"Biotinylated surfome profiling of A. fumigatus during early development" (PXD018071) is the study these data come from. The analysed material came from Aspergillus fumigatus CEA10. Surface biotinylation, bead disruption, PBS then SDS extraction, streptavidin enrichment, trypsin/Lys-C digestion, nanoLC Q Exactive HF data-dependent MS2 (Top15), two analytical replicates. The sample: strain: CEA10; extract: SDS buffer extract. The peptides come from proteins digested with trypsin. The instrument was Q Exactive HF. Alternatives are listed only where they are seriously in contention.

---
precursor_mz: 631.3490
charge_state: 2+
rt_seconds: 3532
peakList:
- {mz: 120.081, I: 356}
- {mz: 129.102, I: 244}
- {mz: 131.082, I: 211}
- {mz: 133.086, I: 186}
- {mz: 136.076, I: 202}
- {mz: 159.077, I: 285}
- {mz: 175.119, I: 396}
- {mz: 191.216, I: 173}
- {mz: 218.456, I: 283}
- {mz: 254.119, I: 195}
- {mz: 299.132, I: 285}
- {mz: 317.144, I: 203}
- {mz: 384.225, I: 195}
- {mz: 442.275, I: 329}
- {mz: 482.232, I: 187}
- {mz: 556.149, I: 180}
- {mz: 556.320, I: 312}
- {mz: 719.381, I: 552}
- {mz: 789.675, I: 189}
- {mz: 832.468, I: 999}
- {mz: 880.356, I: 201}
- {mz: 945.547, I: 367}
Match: GTGTILYNPAVR (99%)
PTMs: none | Elemental formula: C56H92N16O17 | Calculated mass: 1260.6826 Da | Intensity explained: 63% | Cleavages seen: 7 of 11 | Source protein: K Homology domain-containing protein (KXV57_003300, A0A229XX34) | Organism: Aspergillus fumigatus | Observed mass: 1260.683 Da
Peak assignments: 131.082 = a2, 136.076 = immonium Y, 159.077 = b2, 175.119 = y1, 299.132 = b4-H2O, 317.144 = b4, 442.275 = y4, 556.320 = y5, 719.381 = y6, 832.468 = y7, 945.547 = y8